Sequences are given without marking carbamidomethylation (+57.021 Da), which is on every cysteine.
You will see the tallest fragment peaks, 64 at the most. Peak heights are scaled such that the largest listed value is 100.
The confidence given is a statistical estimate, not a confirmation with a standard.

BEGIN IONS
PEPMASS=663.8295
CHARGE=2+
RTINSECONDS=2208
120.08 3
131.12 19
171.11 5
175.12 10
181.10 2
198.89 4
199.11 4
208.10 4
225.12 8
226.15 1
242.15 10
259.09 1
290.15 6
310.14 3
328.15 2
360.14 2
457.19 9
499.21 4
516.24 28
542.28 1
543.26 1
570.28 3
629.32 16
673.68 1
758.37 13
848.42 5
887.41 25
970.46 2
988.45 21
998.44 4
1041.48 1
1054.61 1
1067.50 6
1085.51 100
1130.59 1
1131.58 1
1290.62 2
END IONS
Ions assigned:
- y1+ +R, 175.12
- y2+ +D, 290.15
- y4+ +PE, 516.24
- y5+ +I, 629.32
- y6+ +E, 758.37
- y7+ +E, 887.41
- y8+ +T, 988.45
- y9+ +P, 1085.51
- y9++, 543.26
- b2+ +LQ, 242.15
- y4-NH3+, 499.21
- y9-H2O+, 1067.50
- b2-NH3+, 225.12
- int(PT-CO), 171.11
- int(PT-H2O), 181.10
- int(PT), 199.11
- int(EE), 259.09
- int(PTE-H2O), 310.14
- int(PTE), 328.15
- int(TEE), 360.14
- int(PTEE), 457.19
- int(PTEEI), 570.28
Proposed sequence: LQPTEEIPEDR
Reliability: 99%
Mods: none
Elemental formula: C56H91N15O22
Monoisotopic mass: 1325.6463 Da
Error: -1.4 ppm
Matched intensity: 84%
Backbone bonds with an ion: 8 of 10
Measured neutral mass: 1325.644 Da
Residues whose order the peaks leave open: L1-Q2, P8-E9

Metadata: The specimen is from Schistosoma mansoni. Experimental condition: material: esophageal fragment of adult worm; time: adult, 45 days after mouse infection. enzyme=trypsin. The measurements were made on Q Exactive HF.